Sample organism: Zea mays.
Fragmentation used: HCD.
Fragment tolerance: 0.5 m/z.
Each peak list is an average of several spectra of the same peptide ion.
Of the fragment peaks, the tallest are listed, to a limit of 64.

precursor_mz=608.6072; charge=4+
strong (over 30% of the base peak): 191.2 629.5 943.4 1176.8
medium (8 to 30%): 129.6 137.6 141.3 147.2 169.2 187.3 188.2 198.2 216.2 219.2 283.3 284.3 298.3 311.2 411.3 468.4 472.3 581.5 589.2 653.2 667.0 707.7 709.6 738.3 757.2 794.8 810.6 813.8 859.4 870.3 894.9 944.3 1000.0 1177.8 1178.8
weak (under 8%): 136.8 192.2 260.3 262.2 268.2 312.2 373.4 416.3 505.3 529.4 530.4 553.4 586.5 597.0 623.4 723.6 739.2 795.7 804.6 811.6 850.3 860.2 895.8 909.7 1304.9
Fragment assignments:
147.2: y1
260.3: y2
373.4: y3
187.3: y3(2+)
472.3: y4
586.5: y5
723.6: y6
810.6: y7
909.7: y8
1176.8: y11
589.2: y11(2+)
1304.9: y12
653.2: y12(2+)
709.6: y13(2+)
738.3: y14(2+)
794.8: y15(2+)
859.4: y16(2+)
894.9: y17(2+)
597.0: y17(3+)
943.4: y18(2+)
629.5: y18(3+)
1000.0: y19(2+)
667.0: y19(3+)
219.2: b2
416.3: b4-H2O
529.4: b5-H2O
191.2: a2
1177.8: y11+i
Candidate: AFNTLPAELGIKPGLVSHNVLLK (prob. 99%)
Modifications: none; Elemental formula: C113H187N29O30; Calculated mass: 2430.3999 Da; Matched intensity: 62%; Backbone bonds with an ion: 18 of 22